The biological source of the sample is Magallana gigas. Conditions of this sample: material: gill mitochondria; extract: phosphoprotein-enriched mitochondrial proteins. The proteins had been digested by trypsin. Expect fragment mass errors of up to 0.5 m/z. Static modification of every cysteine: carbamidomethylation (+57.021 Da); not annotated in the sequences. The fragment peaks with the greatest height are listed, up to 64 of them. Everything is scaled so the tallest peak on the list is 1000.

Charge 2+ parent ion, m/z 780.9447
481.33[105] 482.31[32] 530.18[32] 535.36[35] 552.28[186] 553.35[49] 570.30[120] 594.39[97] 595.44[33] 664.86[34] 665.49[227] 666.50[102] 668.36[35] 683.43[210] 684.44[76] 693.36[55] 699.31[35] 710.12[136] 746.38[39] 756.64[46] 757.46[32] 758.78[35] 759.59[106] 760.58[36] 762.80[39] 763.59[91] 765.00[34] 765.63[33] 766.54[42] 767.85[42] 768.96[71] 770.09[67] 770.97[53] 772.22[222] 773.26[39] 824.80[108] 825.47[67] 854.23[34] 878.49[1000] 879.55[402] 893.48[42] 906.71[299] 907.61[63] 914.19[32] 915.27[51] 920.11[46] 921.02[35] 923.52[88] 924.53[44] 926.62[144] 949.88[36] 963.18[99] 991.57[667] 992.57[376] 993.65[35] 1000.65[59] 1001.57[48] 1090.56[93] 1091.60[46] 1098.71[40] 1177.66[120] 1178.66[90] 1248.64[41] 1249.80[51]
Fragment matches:
668.36 y5
878.49 y7 +PL
991.57 y8 +L
1090.56 y9 +V
1177.66 y10 +S
1248.64 y11 +A
570.30 b7
683.43 b8 +L
893.48 b10 +PL
552.28 b7-H2O
665.49 b8-H2O
772.22 precursor-H2O 2+
553.35 b7-H2O isotope
666.50 b8-H2O isotope
684.44 b8 isotope
879.55 y7 isotope
992.57 y8 isotope
1091.60 y9 isotope
1178.66 y10 isotope
Potential peptides: {"GAALASVLPLCTIFK": "probable"}
Calculated mass: 1559.8745 Da | Precursor mass error: +0.2 ppm | Cleavages seen: 6 of 14 | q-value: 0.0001 | Order taken from the database: G1-L4, P9-L10, C11-K15